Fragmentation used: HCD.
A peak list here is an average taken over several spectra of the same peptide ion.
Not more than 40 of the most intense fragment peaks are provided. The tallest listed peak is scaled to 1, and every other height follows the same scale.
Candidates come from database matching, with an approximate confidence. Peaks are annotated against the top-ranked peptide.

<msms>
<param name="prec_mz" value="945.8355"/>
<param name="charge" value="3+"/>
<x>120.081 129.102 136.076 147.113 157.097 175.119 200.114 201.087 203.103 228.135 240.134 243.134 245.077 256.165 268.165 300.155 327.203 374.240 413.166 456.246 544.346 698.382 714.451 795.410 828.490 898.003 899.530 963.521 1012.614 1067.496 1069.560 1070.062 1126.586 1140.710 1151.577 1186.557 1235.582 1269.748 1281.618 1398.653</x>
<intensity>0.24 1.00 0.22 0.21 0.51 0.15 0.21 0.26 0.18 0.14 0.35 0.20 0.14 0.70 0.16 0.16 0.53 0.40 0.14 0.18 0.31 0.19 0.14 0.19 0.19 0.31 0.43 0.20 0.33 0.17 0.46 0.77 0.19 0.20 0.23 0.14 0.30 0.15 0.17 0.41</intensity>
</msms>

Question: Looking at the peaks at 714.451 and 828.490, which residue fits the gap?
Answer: That is a gap of 114.039, so it matches asparagine (N) (residue mass 114.043).

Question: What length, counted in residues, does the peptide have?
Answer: Residues: 27.

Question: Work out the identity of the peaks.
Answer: 129.102 is a1, 1070.062 is y21^2+ 13C, 256.165 is b2, 327.203 is b3, 157.097 is b1, 1069.560 is y21^2+, 899.530 is y10, 374.240 is y4, 1012.614 is y11, 544.346 is y6, 898.003 is y18^2+, 201.087 is internal AE, 147.113 is y1, 1140.710 is y12, 243.134 is internal EL, 963.521 is y19^2+, 1126.586 is y22^2+, 698.382 is b6, 828.490 is y9, 456.246 is b4, 300.155 is internal VAE, 1269.748 is y13, 714.451 is y8, 245.077 is internal DE, 228.135 is internal AVG, 413.166 is internal PADE

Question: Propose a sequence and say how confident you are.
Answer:
1) (carb)-LVAEKNPDMPADELEKLANAVGIGAVK - very strong

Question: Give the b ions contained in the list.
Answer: b1, b2, b3, b4 and b6.

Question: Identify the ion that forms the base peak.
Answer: m/z 129.102 is labelled a1, which refers to the first residue (L), charge 1+, minus CO.

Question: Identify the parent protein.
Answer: Arginine--tRNA ligase (argS, P11875), residues 404 to 430.

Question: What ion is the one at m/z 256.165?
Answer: At m/z 256.165 the ion is b2, which denotes the first 2 residues (LV), charge 1+.